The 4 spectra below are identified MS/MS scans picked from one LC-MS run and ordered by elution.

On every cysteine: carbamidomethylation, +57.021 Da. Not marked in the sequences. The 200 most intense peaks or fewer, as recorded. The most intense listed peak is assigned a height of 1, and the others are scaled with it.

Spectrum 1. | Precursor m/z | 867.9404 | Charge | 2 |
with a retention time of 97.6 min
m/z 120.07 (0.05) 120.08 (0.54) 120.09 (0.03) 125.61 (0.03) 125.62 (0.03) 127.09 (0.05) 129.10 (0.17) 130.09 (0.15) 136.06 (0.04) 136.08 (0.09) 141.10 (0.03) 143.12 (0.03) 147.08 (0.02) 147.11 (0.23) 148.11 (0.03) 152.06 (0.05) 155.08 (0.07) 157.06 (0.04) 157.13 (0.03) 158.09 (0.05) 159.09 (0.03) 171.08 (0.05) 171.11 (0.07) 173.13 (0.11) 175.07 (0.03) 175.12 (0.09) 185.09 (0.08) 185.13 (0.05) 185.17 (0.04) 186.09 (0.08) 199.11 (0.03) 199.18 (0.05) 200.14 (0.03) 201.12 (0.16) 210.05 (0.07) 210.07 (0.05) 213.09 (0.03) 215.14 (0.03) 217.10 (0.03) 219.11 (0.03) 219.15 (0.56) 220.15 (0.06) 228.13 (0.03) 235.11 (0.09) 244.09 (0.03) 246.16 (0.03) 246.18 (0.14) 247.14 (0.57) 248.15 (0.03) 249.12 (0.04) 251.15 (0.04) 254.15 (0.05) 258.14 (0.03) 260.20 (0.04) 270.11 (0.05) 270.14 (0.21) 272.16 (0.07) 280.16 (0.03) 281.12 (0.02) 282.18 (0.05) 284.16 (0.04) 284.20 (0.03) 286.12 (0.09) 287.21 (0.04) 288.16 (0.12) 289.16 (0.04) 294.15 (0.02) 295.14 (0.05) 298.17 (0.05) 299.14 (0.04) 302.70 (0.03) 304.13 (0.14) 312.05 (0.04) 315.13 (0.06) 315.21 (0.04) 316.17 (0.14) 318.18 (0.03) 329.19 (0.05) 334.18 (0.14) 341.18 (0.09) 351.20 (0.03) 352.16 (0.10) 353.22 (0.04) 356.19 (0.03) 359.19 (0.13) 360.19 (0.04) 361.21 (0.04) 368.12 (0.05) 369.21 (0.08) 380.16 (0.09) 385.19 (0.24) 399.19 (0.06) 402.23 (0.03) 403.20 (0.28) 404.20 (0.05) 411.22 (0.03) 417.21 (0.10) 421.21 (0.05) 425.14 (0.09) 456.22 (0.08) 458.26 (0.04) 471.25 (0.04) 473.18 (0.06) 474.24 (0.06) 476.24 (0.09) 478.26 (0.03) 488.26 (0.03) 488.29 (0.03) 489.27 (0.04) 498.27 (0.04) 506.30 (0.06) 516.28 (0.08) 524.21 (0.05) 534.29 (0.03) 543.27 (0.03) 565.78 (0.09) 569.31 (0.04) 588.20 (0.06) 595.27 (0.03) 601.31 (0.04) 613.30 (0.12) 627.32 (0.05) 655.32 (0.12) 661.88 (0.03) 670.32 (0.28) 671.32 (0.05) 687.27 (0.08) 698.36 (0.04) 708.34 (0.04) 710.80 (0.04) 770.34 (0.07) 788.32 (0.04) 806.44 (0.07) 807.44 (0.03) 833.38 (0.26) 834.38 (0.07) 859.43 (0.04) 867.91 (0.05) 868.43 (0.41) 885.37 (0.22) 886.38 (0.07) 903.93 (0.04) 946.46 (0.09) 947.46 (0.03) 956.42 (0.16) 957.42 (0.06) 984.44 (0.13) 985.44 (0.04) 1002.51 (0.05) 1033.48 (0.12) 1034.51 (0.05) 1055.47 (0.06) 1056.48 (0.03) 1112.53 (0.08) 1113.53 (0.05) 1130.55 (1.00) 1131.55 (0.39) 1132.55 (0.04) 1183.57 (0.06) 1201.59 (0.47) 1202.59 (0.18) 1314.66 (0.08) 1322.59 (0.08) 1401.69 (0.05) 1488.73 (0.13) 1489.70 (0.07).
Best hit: VFSSIAPSIYGHDDVK (near certain)
Theoretical neutral mass: 1733.8625 Da
Explained intensity: 62%
Bonds covered: 14 of 15
Residues whose order the peaks leave open: V1-F2
What each peak is:
y_10	1130.55
b_2	247.14
a_2	219.15
F immonium	120.08
y_11	1201.59
y_10 isotope	1131.55
y_6	670.32
b_4-H2O	403.20
y_7	833.38
y_1	147.11
internal SSI-H2O	270.14
y_11 isotope	1202.59
y_1-H2O	129.10
internal SI	201.12
y_1-NH3	130.09
y_2	246.18
b_3-H2O	316.17
b_3	334.18
y_14	1488.73
internal SSIA	359.19
y_5	613.30
internal SSI	288.16
internal PSIYGH	655.32
y_9	1033.48
internal SI-CO	173.13
y_8	946.46
y_4	476.24
y_10^2	565.78
internal GHDD	425.14
Y immonium	136.08
internal FS	235.11
y_10-H2O	1112.53
internal PS	185.09
b_5-H2O	516.28
internal SIAP	369.21
y_12	1314.66
y_7 isotope	834.38
b_14	1489.70
internal SIA	272.16
a_2 isotope	220.15
internal YGHD	473.18
y_11-H2O	1183.57
internal HDD	368.12
internal IAP	282.18
b_4	421.21
b_4-H2O isotope	404.20
internal SIA-H2O	254.15
y_10-H2O isotope	1113.53
internal IA	185.13
internal PSI	298.17
y_6 isotope	671.32
y_13	1401.69
y_3	361.21
internal SS-H2O	157.06
internal SSIA isotope	360.19
precursor-NH3^2	859.43
internal SSI isotope	289.16
y_10 2nd isotope	1132.55
b_2 isotope	248.15
internal PSI-H2O	280.16
internal SS	175.07
internal IA-CO	157.13
y_8 isotope	947.46
internal FS-H2O	217.10
y_1 isotope	148.11
b_5	534.29
internal SS-CO	147.08

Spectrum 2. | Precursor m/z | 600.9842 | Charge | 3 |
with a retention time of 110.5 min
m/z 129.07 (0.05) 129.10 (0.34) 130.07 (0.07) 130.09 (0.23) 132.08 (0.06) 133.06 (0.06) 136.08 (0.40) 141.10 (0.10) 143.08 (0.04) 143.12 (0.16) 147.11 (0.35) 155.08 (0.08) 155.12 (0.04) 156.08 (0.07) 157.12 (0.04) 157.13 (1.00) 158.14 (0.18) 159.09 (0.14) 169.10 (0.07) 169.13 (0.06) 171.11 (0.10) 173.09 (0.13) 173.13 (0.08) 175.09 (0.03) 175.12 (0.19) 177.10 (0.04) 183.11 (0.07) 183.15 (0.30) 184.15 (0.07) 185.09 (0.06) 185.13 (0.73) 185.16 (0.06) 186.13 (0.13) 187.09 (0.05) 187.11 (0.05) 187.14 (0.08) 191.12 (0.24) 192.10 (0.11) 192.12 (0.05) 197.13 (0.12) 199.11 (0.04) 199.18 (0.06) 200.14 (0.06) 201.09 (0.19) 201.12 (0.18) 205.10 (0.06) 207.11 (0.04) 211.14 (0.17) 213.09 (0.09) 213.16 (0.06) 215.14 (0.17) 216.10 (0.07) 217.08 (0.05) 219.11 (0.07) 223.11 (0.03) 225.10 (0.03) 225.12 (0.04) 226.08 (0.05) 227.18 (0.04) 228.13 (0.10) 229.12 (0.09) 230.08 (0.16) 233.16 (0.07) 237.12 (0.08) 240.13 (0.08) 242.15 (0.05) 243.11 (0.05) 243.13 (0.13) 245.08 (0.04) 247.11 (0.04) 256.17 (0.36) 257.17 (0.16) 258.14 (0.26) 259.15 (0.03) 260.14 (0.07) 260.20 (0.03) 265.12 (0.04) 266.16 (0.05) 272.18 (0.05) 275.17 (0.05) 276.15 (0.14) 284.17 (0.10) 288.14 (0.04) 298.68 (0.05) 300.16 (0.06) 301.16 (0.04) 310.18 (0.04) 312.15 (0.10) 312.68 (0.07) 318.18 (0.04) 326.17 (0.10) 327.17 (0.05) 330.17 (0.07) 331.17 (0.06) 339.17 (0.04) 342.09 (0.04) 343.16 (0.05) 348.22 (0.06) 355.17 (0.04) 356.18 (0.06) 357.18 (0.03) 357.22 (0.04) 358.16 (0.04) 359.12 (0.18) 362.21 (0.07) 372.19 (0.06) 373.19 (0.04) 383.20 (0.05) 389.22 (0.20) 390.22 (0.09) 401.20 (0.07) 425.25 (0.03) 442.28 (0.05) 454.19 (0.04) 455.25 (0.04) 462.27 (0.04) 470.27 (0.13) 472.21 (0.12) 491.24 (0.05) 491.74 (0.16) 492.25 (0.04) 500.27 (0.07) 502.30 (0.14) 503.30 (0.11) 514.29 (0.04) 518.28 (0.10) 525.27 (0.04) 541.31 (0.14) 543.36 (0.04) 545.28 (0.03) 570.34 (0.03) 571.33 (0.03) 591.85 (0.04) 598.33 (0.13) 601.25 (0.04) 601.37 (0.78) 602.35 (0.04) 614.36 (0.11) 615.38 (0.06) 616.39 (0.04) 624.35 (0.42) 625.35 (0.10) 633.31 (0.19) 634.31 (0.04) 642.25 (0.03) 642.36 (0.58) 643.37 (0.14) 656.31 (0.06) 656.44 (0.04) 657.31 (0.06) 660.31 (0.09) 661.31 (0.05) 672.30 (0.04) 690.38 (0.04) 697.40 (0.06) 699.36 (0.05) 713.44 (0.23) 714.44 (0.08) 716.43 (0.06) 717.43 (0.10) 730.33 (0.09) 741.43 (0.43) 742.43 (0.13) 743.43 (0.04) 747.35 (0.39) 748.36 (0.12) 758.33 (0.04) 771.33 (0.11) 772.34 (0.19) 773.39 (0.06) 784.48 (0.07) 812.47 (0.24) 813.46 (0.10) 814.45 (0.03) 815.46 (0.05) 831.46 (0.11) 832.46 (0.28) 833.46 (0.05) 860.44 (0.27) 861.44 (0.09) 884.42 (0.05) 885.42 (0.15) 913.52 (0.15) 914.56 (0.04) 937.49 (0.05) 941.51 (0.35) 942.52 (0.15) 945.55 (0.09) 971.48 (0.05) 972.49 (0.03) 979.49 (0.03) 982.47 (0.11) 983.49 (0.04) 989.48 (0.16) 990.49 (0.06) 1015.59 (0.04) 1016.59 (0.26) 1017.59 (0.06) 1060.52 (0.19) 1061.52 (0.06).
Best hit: ARLEATVAEINDELEK (near certain)
Theoretical neutral mass: 1799.9265 Da
Explained intensity: 33%
Bonds covered: 12 of 15
Residues whose order the peaks leave open: A1-R2, L3-E4, E13-L14
What each peak is:
b_6	642.36
b_7	741.43
b_6-H2O	624.35
y_6	747.35
b_9	941.51
y_1	147.11
y_1-H2O	129.10
y_7	860.44
y_2-H2O	258.14
b_8	812.47
y_1-NH3	130.09
a_7	713.44
y_9	1060.52
y_5	633.31
internal NDE	359.12
y_8	989.48
b_9 isotope	942.52
b_5	541.31
y_2	276.15
b_4	470.27
b_7 isotope	742.43
internal EIND	472.21
y_6 isotope	748.36
a_6	614.36
b_6-H2O isotope	625.35
y_4	518.28
b_8 isotope	813.46
y_6-NH3	730.33
y_7 isotope	861.44
a_7 isotope	714.44
b_6-H2O^2	312.68
internal EATV	401.20
b_7-H2O^2	362.21
y_4-H2O	500.27
y_8 isotope	990.49
internal VAE	300.16
y_9 isotope	1061.52
a_4	442.28
y_8-H2O	971.48
internal IND	343.16
internal DEL	358.16
y_14^3	525.27
y_5 isotope	634.31
internal EIN-H2O	339.17
internal EIN	357.18
y_8-H2O isotope	972.49
y_2-H2O isotope	259.15

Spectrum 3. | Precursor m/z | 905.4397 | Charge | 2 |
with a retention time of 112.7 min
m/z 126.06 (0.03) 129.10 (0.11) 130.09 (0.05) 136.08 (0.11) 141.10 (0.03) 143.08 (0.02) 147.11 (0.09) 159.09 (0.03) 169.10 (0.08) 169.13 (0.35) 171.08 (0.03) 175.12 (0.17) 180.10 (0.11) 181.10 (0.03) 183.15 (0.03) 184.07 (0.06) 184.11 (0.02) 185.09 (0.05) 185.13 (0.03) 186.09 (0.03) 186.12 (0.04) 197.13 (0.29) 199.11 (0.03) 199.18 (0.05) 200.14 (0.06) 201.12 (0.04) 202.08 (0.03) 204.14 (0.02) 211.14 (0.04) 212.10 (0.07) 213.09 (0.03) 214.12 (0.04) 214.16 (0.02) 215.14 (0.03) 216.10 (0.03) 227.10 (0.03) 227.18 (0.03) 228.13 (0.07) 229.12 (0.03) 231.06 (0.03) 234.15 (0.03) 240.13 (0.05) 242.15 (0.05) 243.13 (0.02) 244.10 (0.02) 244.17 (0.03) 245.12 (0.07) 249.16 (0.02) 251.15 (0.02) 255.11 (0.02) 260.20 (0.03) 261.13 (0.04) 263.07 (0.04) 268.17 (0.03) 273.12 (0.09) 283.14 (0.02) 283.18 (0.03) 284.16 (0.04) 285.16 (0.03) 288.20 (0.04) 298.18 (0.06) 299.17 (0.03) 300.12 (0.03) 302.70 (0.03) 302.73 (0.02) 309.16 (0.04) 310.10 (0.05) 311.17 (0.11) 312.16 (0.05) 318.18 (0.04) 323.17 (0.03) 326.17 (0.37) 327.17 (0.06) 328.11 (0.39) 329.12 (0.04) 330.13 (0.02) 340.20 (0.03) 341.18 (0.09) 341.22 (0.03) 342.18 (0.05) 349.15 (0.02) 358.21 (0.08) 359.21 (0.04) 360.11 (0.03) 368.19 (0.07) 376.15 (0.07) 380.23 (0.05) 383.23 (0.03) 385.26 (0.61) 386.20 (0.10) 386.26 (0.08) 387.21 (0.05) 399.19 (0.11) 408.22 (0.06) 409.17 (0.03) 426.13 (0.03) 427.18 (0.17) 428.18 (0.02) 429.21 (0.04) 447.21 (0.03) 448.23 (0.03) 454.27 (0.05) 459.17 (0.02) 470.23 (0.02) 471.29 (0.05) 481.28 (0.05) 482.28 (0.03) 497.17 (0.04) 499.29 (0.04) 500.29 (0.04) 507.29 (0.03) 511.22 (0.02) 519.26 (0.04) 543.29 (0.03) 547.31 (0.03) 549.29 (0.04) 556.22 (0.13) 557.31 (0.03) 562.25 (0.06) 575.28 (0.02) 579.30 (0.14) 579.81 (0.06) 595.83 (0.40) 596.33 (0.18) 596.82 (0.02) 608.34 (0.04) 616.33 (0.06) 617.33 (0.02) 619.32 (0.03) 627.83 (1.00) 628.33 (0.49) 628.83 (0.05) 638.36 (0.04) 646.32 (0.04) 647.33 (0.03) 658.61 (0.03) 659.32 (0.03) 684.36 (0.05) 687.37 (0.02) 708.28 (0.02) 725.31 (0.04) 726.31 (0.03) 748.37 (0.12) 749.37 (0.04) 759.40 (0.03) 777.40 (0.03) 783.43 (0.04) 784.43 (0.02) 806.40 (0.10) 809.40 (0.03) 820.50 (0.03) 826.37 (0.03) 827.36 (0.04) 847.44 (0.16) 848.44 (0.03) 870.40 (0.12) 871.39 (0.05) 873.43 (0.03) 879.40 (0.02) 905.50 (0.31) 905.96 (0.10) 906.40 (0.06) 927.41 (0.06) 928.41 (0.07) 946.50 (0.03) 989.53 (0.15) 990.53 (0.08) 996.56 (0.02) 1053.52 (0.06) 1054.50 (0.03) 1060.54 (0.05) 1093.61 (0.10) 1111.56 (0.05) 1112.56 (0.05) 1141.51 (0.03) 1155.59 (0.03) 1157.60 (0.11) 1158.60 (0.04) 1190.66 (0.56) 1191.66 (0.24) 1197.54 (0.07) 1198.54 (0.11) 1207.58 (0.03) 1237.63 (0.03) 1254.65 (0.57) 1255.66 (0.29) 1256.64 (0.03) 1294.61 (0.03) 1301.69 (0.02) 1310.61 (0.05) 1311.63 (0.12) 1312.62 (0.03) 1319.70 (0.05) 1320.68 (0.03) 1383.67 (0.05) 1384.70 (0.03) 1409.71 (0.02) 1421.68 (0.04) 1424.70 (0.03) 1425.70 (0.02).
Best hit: DDPVEPPNVVTM[+15.9949]DPIR (near certain)
Theoretical neutral mass: 1808.8615 Da
Explained intensity: 49%
Bonds covered: 12 of 15
Residues whose order the peaks leave open: T11-D13
What each peak is:
y_11^2	627.83
y_3	385.26
y_11	1254.65
y_11-CH4SO	1190.66
y_11^2 isotope	628.33
y_11-CH4SO^2	595.83
b_3	328.11
internal PVE	326.17
y_11 isotope	1255.66
y_11-CH4SO isotope	1191.66
y_11-CH4SO^2 isotope	596.33
y_1	175.12
b_4	427.18
y_7	847.44
y_10^2	579.30
b_5	556.22
y_6	748.37
y_10	1157.60
a_4	399.19
internal PNV	311.17
y_3 isotope	386.26
y_10^2 isotope	579.81
internal PVE isotope	327.17
internal PPNV	408.22
y_11^2 2nd isotope	628.83
b_3-H2O	310.10
internal DPV	312.16
y_9	1060.54
y_12-CH4SO	1319.70
b_3 isotope	329.12
y_2	288.20
internal PPNVVT	608.34
y_6 isotope	749.37
y_10 isotope	1158.60
internal PPN	309.16
internal PPNVV	507.29
y_10-CH4SO^2	547.31
y_7 isotope	848.44
y_8	946.50
y_11-NH3	1237.63
b_4-H2O	409.17
a_3	300.12
y_11-NH3^2	619.32
b_2	231.06
b_4 isotope	428.18
Probably mixed in: GSGALILGNVTTYDENGK [z=2] - y_1 147.11, b_3 202.08, y_2 204.14, b_4 273.12, y_3 318.18, b_5 386.20, b_6 499.29, y_5 562.25, y_6 725.31, b_9 783.43, y_8 927.41, y_11 1197.54

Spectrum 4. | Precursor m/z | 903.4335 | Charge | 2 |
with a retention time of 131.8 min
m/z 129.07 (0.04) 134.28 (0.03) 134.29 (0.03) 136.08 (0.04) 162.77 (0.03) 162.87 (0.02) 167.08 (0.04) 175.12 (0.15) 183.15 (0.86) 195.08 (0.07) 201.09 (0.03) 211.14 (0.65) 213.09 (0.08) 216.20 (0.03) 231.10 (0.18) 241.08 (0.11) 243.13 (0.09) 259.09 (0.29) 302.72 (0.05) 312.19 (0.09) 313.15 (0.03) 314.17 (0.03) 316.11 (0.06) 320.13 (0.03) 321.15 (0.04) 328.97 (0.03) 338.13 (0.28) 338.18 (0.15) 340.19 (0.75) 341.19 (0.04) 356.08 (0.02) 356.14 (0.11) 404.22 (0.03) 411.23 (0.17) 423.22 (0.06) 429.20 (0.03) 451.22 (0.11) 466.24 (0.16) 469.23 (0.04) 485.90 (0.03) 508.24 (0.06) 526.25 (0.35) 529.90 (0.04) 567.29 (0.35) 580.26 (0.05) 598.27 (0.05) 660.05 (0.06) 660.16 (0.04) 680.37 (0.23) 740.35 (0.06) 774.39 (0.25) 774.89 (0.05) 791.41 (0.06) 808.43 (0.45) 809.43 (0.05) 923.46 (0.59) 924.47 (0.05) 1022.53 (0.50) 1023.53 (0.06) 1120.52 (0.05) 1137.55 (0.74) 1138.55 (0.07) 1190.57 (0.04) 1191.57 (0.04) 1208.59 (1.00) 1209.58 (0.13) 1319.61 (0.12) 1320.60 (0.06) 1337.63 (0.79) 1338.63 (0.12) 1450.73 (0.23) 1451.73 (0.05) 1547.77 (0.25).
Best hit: EEPLEADVDQLTQYR (near certain)
Theoretical neutral mass: 1804.8479 Da
Explained intensity: 90%
Bonds covered: 13 of 14
Residues whose order the peaks leave open: none
What each peak is:
y_10	1208.59
internal PL-CO	183.15
y_11	1337.63
internal EPL	340.19
y_9	1137.55
internal PL	211.14
y_7	923.46
y_8	1022.53
y_6	808.43
internal PLEAD	526.25
y_4	567.29
b_2	259.09
b_3-H2O	338.13
y_13	1547.77
y_13^2	774.39
y_5	680.37
y_12	1450.73
a_2	231.10
internal PLEA	411.23
y_3	466.24
y_1	175.12
y_2	338.18
y_11 isotope	1338.63
y_11-H2O	1319.61
b_2-H2O	241.08
b_3	356.14
b_4-H2O	451.22
internal LE	243.13
y_9 isotope	1138.55
y_8 isotope	1023.53
y_11-H2O isotope	1320.60
y_6-NH3	791.41
internal EAD	316.11
y_6 isotope	809.43
b_5-H2O	580.26
y_12 isotope	1451.73
y_13^2 isotope	774.89
b_5	598.27
y_7 isotope	924.47
y_9-NH3	1120.52
y_10-H2O	1190.57
y_2-NH3	321.15
internal EPL isotope	341.19
y_10-H2O isotope	1191.57
Y immonium	136.08
b_4	469.23
internal LEAD	429.20
internal EA	201.09

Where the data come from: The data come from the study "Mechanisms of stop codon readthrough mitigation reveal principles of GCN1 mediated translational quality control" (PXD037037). The study covers Caenorhabditis elegans and Homo sapiens. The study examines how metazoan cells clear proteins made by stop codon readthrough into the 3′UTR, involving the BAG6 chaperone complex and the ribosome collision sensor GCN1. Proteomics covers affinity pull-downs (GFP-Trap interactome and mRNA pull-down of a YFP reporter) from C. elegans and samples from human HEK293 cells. The protein sample was treated with trypsin for digestion. Instrument = Q Exactive HF; fragmentation = HCD.